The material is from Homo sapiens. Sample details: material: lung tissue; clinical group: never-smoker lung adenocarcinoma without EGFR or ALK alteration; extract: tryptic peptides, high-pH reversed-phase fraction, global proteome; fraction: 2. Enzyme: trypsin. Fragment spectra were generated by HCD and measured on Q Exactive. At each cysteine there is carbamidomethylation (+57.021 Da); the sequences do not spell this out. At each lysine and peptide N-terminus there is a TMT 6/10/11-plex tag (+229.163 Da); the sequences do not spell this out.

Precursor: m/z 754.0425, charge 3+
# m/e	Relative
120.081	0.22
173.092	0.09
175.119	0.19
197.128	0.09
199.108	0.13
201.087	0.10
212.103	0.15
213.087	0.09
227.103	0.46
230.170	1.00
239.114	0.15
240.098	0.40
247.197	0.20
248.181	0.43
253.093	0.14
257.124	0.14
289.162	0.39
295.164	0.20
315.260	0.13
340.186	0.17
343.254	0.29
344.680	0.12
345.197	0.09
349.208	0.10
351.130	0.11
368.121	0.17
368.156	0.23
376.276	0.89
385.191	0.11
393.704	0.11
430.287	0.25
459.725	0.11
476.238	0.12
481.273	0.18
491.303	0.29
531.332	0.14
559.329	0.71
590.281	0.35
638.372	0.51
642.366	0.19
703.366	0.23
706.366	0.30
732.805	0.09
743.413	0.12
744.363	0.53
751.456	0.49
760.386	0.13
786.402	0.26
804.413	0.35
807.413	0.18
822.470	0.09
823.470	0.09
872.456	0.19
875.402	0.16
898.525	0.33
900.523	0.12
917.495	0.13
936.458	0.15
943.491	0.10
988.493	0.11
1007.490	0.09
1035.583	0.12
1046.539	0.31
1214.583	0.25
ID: DMNLTLEPEIMPAATDNR
How sure: 0.99
Also possible: none close
Modified residues: only the fixed ones
Error: -0.9 ppm
Share of listed intensity explained: 31%
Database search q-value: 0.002
Source protein: Aminoacylase-1 (ACY1, Q03154)
Location: 333-350
Species: Homo sapiens
Explained peaks:
175.119  y1
230.170  whole tag
289.162  y2
340.186  int(LEP)
345.197  b1
476.238  b2
590.281  b3
703.366  b4
744.363  y7
786.402  b5-H2O
804.413  b5
875.402  y8
917.495  b6
988.493  y9
1046.539  b7
1214.583  y11